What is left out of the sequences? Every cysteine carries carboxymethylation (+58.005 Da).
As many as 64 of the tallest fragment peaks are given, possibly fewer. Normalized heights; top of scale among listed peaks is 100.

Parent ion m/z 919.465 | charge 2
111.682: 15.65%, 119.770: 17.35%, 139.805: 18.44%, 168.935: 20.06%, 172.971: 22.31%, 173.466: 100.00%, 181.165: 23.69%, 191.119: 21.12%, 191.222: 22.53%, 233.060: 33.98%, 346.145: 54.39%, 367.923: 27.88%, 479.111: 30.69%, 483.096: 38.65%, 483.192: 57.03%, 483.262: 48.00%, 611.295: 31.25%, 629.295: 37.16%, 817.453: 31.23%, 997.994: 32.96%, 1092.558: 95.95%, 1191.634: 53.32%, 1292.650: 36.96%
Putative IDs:
1. ACLVTTVTSSGPSQSTIK (good, 90%)
Modifications: only the fixed ones
Formula: C76H132N20O30S
Monoisotopic mass: 1836.9139 Da
Matched intensity: 35%
Cleavages seen: 5 of 17
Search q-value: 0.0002
Protein match: WD repeat-containing protein 11 (WDR11, Q9BZH6)
Taxon: Homo sapiens
Observed mass: 1836.915 Da
What each peak is: 233.06 -> b(2); 346.15 -> b(3); 629.30 -> b(6)-18; 817.45 -> y(8); 1092.56 -> y(11); 1191.63 -> y(12)

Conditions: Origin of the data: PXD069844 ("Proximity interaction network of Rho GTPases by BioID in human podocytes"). This sample is of Homo sapiens origin. The digest was prepared with trypsin. Measurements were performed with Orbitrap Fusion as the instrument.